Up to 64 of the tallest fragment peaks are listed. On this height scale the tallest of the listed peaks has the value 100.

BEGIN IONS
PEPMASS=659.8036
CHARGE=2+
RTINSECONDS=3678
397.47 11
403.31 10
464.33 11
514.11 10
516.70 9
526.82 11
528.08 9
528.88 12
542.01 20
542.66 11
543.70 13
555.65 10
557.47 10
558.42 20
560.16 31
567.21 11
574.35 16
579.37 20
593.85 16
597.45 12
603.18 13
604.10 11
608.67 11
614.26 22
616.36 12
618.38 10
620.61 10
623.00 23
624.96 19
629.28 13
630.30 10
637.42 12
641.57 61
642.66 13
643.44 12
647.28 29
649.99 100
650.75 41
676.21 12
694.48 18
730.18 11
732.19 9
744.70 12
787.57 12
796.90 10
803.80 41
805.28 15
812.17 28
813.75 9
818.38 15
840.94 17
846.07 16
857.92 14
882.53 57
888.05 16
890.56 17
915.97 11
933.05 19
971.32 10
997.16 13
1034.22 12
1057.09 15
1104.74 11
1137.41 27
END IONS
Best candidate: IFSGPSSEQFGY, 0.80 or other, 0.20
Neutral mass: 1317.593 Da
Assigned peaks:
514.11 → y4
730.18 → y6
971.32 → y9
676.21 → b7
805.28 → b8
1137.41 → b11

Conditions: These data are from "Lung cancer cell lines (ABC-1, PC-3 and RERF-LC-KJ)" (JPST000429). Organism of origin: Homo sapiens. Sample conditions: strain: RERF-LC-KJ; material: cells; health: lung adenocarcinoma. Proteolysis: trypsin. Tandem mass spectra were obtained on LTQ Orbitrap by means of CID fragmentation. Low-resolution MS/MS; allow 0.5 m/z on fragment masses.